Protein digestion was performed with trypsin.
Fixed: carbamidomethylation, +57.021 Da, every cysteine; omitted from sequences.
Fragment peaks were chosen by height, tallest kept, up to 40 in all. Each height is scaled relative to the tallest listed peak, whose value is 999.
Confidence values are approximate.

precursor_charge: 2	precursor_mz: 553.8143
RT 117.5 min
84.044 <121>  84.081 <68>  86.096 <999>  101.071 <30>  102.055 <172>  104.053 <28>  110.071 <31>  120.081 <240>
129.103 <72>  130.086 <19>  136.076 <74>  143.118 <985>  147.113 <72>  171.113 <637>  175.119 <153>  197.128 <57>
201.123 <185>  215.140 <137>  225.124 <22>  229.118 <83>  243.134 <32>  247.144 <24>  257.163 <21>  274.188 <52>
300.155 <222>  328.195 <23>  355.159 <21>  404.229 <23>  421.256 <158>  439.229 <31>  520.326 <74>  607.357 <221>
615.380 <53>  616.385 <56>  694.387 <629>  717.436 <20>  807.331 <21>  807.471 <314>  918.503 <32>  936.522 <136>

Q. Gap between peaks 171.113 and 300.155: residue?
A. The gap amounts to 129.042; the matching residue is glutamate (E) at residue mass 129.043.

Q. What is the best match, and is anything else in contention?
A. GLELSSVFVR
Conf.: very strong

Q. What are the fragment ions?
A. 175.119 is y1 | 274.188 is y2 | 421.256 is y3 | 520.326 is y4 | 607.357 is y5 | 694.387 is y6 | 807.471 is y7 | 936.522 is y8 | 171.113 is b2 | 300.155 is b3 | 257.163 is y2-NH3 | 404.229 is y3-NH3 | 918.503 is y8-H2O | 143.118 is a2 | 201.123 is int(LS) | 215.140 is int(LE-CO) | 225.124 is int(LE-H2O) | 243.134 is int(LE) | 247.144 is int(VF) | 84.044 is immonium E-H2O | 86.096 is immonium L/I | 102.055 is immonium E | 120.081 is immonium F

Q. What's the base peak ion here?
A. The ion immonium L/I accounts for m/z 86.096: the immonium ion of leucine or isoleucine.

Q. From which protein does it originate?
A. 4-hydroxy-tetrahydrodipicolinate reductase (dapB, Q9ZLW6, Helicobacter pylori), residues 26 to 35.